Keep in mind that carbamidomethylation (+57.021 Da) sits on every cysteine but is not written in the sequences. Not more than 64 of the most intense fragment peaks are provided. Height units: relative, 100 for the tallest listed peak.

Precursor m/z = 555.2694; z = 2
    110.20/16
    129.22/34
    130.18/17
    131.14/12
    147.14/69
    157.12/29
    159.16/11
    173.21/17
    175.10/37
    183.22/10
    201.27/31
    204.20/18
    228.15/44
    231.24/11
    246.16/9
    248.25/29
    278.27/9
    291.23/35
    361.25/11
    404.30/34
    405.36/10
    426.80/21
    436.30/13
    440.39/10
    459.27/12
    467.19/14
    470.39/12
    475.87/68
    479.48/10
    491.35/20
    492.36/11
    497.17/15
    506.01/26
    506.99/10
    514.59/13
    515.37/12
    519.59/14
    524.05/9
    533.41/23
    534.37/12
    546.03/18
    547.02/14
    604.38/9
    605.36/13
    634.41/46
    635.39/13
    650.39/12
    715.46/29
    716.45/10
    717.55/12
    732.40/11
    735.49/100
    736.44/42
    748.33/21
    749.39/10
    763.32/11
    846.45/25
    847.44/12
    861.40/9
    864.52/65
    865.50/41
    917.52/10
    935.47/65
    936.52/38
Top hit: SSAETTELSGK, probability 99%
PTMs: none
Theoretical neutral mass: 1108.5248 Da
Mass error: -0.5 ppm
Matched intensity: 54%
Bonds covered: 8 of 10
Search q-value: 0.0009
Protein match: Dehydrogenase/reductase SDR family member 1 (DHRS1, Q96LJ7)
Position in protein: 224-234
Protein's organism: Homo sapiens
Precursor neutral mass: 1108.524 Da
Residues whose order the peaks leave open: G10-K11
Fragment matches: 204.20 = y2; 291.23 = y3; 404.30 = y4; 533.41 = y5; 634.41 = y6; 735.49 = y7; 864.52 = y8; 935.47 = y9; 175.10 = b2; 246.16 = b3; 129.22 = y1-H2O; 846.45 = y8-H2O; 917.52 = y9-H2O; 157.12 = b2-H2O; 228.15 = b3-H2O; 147.14 = y1 or a2; 405.36 = y4 M+1; 635.39 = y6 M+1; 736.44 = y7 M+1; 865.50 = y8 M+1; 936.52 = y9 M+1

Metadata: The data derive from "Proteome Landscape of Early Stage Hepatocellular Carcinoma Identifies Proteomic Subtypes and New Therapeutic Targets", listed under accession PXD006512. The origin of the sample is Homo sapiens. Digestion was done with trypsin. Which instrument and fragmentation? Orbitrap Fusion and HCD. The fragment scans are low resolution (about ±0.5 m/z).